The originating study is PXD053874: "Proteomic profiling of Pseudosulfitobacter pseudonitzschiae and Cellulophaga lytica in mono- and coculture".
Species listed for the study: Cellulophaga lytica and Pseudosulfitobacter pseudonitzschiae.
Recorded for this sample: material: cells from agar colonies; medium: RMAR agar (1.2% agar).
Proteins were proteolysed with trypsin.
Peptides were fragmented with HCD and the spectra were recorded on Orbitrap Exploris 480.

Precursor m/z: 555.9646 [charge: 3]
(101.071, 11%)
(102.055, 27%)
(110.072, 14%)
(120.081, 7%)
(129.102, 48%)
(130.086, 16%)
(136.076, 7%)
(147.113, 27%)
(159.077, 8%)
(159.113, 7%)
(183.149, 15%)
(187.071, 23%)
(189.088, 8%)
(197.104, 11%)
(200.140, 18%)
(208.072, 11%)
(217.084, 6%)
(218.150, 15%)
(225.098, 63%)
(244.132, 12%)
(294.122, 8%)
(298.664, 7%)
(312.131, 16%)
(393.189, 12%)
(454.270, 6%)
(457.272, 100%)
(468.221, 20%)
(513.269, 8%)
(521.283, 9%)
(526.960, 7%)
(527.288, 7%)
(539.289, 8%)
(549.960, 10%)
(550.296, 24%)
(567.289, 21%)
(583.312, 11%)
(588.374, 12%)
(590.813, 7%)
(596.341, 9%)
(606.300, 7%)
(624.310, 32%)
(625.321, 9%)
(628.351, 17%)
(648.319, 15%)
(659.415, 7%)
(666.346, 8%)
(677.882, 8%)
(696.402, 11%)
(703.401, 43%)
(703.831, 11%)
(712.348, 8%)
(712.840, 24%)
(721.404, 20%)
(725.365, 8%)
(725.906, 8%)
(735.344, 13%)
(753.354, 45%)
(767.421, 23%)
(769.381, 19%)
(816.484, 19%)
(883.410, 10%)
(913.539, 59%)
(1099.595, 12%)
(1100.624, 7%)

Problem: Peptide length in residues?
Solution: It has 16 residues.

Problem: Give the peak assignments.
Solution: 102.06 = immonium E | 110.07 = immonium H | 129.10 = y1-H2O | 130.09 = y1-NH3 | 147.11 = y1 | 159.08 = internal-GE-CO | 187.07 = internal-GE | 197.10 = a2 | 200.14 = y2-H2O | 218.15 = y2 | 225.10 = b2 | 244.13 = internal-DK | 294.12 = b3-H2O | 312.13 = b3 | 393.19 = b4-H2O | 457.27 = y8^2 | 468.22 = b5 | 549.96 = p-H2O^3 | 567.29 = b6 | 583.31 = internal-PIDKE | 588.37 = y5 | 606.30 = b7-H2O | 624.31 = b7 | 628.35 = y12^2 | 677.88 = y13^2 | 703.40 = y6 | 721.40 = y14^2 | 735.34 = b8-H2O | 753.35 = b8 | 816.48 = y7 | 913.54 = y8 | 1099.60 = y10

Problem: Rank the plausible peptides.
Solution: SHSVGVGEPIDKEIAK (almost certain, 99%)

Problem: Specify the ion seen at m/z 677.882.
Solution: The peak at m/z 677.882 is assigned to y13^2, which represents the last 13 residues (VGVGEPIDKEIAK), charge 2+.